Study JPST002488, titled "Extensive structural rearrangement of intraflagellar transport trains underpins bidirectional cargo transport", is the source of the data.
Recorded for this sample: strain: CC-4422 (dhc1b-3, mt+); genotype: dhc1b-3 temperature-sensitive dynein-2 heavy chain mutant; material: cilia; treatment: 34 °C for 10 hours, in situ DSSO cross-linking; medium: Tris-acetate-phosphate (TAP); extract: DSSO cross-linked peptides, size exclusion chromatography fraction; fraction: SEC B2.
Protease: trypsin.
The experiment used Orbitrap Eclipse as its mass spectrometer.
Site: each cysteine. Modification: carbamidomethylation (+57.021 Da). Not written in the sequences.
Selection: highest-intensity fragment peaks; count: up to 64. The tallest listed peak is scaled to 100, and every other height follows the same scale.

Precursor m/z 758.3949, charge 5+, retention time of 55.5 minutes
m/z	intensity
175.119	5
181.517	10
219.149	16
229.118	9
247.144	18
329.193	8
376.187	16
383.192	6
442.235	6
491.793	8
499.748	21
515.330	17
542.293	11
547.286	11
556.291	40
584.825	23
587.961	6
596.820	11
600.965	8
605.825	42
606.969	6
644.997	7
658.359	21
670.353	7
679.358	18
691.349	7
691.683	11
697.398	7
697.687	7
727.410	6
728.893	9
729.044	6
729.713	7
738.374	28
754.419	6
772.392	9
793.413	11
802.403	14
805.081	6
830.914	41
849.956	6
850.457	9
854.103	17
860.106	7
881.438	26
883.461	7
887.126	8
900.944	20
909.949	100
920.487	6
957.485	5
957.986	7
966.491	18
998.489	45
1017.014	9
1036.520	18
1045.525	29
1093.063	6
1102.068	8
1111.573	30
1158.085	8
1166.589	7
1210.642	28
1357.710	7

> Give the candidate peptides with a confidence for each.
TARPLGTGEDLVFVELGTLGTGQCFGEVRPDGIAVR
Match probability: 99%
Close rivals: none

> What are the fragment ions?
909.949 -> y17^2+ | 998.489 -> b10 | 605.825 -> b12^2+ | 830.914 -> y15^2+ | 556.291 -> b11^2+ | 1111.573 -> b11 | 1045.525 -> y20^2+ | 1210.642 -> b12 | 738.374 -> y13^2+ | 881.438 -> y16^2+ | 584.825 -> y11^2+ | 499.748 -> b10^2+ | 658.359 -> y12^2+ | 900.944 -> y17-18^2+ | 679.358 -> b13^2+ | 247.144 -> internal VF | 966.491 -> y18^2+ | 1036.520 -> y20-18^2+ | 515.330 -> y5 | 376.187 -> internal FVE | 219.149 -> internal VF-28 | 802.403 -> y14^2+ | 596.820 -> b12-18^2+ | 793.413 -> b15^2+ | 547.286 -> b11-18^2+ | 1017.014 -> y19^2+ | 850.457 -> b16^2+ iso1 | 229.118 -> internal DL | 728.893 -> b14^2+ | 1158.085 -> y22-17^2+ | 491.793 -> y9^2+ | 329.193 -> b3 | 1102.068 -> y21^2+ | 1166.589 -> y22^2+ | 1357.710 -> b13 | 697.398 -> b7 | 957.986 -> y18-17^2+ | 670.353 -> b13-18^2+ | 860.106 -> y24^3+ | 883.461 -> b9 | 442.235 -> b9^2+ | 587.961 -> y16^3+ | 849.956 -> b16^2+ | 754.419 -> b8 | 383.192 -> internal PDGI | 727.410 -> y7 | 606.969 -> y17^3+ | 175.119 -> y1 | 957.485 -> y18-18^2+

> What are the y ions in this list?
y1, y5, y7, y9, y11, y12, y13, y14, y15, y16, y17, y18, y19, y20, y21, y22 and y24.